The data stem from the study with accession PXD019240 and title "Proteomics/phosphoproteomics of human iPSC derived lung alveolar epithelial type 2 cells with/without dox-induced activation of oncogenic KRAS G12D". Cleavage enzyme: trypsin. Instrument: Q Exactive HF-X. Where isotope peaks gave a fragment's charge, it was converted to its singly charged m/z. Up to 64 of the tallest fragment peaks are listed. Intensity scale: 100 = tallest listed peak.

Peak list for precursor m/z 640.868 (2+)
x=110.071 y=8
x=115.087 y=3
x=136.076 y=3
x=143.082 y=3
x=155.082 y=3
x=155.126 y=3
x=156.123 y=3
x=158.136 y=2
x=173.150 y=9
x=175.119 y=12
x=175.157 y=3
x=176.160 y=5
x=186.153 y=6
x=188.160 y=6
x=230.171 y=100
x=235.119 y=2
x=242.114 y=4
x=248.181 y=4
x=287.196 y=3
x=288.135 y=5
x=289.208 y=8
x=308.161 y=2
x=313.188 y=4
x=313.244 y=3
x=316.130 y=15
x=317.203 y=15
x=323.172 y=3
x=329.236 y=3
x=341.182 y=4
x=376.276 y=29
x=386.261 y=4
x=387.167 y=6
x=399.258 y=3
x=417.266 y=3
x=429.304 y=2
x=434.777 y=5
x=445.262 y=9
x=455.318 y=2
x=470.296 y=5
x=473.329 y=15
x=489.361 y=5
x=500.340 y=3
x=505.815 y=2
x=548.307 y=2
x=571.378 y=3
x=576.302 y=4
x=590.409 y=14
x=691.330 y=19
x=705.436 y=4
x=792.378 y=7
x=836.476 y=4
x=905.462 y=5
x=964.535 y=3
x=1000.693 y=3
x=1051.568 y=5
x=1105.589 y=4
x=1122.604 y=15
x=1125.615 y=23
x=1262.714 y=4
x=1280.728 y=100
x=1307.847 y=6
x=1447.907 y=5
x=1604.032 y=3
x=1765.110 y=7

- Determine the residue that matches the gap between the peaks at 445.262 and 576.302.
  The match is methionine (M): gap 131.040, residue mass 131.040.

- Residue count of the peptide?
  Length: 7 residues.

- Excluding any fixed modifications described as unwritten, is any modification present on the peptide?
  Yes. Reportable: a TMT 6/10/11-plex tag on the N-terminus and a TMT 6/10/11-plex tag on K7.

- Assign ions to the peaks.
  y1	376.276
y2	489.361
y3	590.409
y4	705.436
y5	836.476
y6	964.535
b1	317.203
b2	445.262
b3	576.302
b4	691.330
b5	792.378
b6	905.462
a1	289.208
a2	417.266
a3	548.307
precursor	1280.728
whole tag	230.171

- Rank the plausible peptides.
  (+229.16)-SQMDTLK(+229.16) (very strong, 99%)

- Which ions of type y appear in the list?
  y1, y2, y3, y4, y5 and y6.

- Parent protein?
  Sentrin-specific protease 2 (SENP2, Q9HC62), residues 245 to 251.